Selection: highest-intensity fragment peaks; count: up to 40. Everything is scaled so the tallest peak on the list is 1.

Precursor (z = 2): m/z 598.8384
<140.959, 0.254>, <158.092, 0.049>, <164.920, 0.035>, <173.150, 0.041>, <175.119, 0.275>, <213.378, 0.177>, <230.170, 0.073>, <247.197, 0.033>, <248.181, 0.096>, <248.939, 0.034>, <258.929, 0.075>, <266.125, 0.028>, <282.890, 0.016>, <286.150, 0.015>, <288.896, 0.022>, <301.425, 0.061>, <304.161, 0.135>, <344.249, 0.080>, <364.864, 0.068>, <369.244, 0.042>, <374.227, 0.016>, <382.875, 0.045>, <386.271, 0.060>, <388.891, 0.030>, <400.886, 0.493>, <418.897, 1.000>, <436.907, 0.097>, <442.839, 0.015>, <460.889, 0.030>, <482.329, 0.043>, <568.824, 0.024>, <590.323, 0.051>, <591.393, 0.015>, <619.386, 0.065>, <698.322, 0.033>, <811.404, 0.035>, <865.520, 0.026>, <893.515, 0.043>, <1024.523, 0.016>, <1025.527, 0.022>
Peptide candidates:
1. (+229.16)-RIHQEER (high)
Elemental formula: C47[13C]4H86N17[15N]O15
Theoretical neutral mass: 1195.6625 Da
Error: -0.2 ppm
Intensity explained: 24%
Cleavages seen: 4 of 6
Species: Mus musculus
Measured neutral mass: 1195.662 Da
Residues the ladder does not order: H3-E5
What each peak is: {"y1-NH3": 158.09, "y1": 175.12, "cleaved tag": 230.17, "y2-H2O": 286.15, "y2": 304.16, "b4-NH3^2+": 374.23, "b1": 386.27, "b2-NH3": 482.33, "precursor-NH3^2+": 590.32, "b3-NH3": 619.39, "y5": 698.32, "y6": 811.40, "a5": 865.52, "b5": 893.52}

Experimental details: Biological source: Mus musculus. The sample: run type: fraction series; material: hippocampus; time: 12 months of age; extract: RIPA-insoluble fraction (8 M urea, 2% SDS); tmt mix: wild type and N40K transgenic; fraction: 29. The protease here was trypsin. Which instrument and fragmentation? Q Exactive HF and HCD.